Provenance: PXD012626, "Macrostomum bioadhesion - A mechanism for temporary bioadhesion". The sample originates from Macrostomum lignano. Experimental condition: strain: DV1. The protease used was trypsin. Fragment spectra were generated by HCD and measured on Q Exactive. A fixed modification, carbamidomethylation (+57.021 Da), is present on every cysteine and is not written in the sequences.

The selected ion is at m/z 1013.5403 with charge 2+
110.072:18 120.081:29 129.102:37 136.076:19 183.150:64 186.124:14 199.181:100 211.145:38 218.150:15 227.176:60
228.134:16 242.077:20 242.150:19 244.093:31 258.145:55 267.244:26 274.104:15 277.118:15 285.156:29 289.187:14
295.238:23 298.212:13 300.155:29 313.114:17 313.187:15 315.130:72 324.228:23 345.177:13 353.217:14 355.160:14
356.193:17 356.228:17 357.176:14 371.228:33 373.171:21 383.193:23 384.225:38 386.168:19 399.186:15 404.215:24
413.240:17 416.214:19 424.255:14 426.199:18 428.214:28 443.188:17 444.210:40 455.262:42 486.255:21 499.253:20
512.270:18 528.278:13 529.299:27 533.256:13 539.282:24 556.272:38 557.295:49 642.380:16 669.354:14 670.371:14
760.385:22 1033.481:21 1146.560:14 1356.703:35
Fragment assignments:
mz,ion
218.150,y2 +AK
289.187,y3 +A
404.215,y4 +D
533.256,y5 +E
760.385,y7 +NL
1033.481,y10 +SAD
1146.560,y11 +L
1356.703,y13 +PI
227.176,b2 +LL
298.212,b3 +A
413.240,b4 +D
557.295,b6 +SG
129.102,y1-H2O
539.282,b6-H2O
199.181,a2
529.299,a6
258.145,internal-SGL
274.104,internal-ADS
300.155,internal-LAD
324.228,internal-LPI
357.176,internal-NLE
373.171,internal-DSGL
Proposed sequence: LLADSGLPILSADNLEDAAK (confident)
Theoretical neutral mass: 2025.0630 Da; Precursor error: +1.5 ppm; Backbone bonds with an ion: 12 of 19; Residues the ladder does not order: S5-G6, P8-I9, S11-D13, N14-L15, A19-K20